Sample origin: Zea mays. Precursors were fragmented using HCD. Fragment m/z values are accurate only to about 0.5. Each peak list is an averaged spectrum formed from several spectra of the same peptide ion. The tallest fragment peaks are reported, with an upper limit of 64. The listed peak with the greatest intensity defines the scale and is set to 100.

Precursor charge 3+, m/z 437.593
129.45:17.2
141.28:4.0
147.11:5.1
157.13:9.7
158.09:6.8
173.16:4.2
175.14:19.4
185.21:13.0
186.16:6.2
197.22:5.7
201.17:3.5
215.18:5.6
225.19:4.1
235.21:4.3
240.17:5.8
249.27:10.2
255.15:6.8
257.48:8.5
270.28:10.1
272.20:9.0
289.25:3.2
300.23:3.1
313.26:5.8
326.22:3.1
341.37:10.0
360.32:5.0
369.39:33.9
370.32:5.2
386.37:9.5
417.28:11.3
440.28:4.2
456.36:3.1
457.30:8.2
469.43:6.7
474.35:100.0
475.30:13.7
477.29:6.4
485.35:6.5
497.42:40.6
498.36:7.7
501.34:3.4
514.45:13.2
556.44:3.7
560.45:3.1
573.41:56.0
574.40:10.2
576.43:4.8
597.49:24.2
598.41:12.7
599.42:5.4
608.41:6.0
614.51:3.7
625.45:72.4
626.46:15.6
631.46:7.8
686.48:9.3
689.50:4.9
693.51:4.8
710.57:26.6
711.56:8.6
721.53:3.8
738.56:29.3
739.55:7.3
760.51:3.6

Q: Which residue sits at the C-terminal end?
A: R (arginine).

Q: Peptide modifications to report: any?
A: Modifications to report: none.

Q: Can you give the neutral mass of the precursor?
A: Multiplying (m/z − 1.00728) by 3 gives a neutral mass of 1309.757 Da.

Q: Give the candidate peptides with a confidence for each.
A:
* RLVQQLVGGANR (high)

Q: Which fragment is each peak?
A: 175.14 [y1+ +R] | 289.25 [y2+ +N] | 360.32 [y3+ +A] | 417.28 [y4+ +G] | 474.35 [y5+ +G] | 573.41 [y6+ +V] | 686.48 [y7+ +L] | 270.28 [b2+ +RL] | 369.39 [b3+ +V] | 185.21 [b3++] | 497.42 [b4+ +Q] | 249.27 [b4++] | 625.45 [b5+ +Q] | 738.56 [b6+ +L] | 157.13 [y1-H2O+] | 272.20 [y2-NH3+] | 456.36 [y5-H2O+] | 457.30 [y5-NH3+] | 608.41 [b5-NH3+] | 721.53 [b6-NH3+] | 341.37 [a3+] | 597.49 [a5+] | 370.32 [b3+ iso1] | 475.30 [y5+ iso1] | 498.36 [b4+ iso1] | 574.40 [y6+ iso1] | 626.46 [b5+ iso1] | 739.55 [b6+ iso1]

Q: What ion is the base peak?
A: It is y5+ at m/z 474.35: the last 5 residues (GGANR), charge 1+.

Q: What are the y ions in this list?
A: y1, y2, y3, y4, y5, y6 and y7.

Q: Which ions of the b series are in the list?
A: b2, b3, b4, b5 and b6.

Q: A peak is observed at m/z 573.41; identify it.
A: m/z 573.41: y6+, the last 6 residues (VGGANR), charge 1+.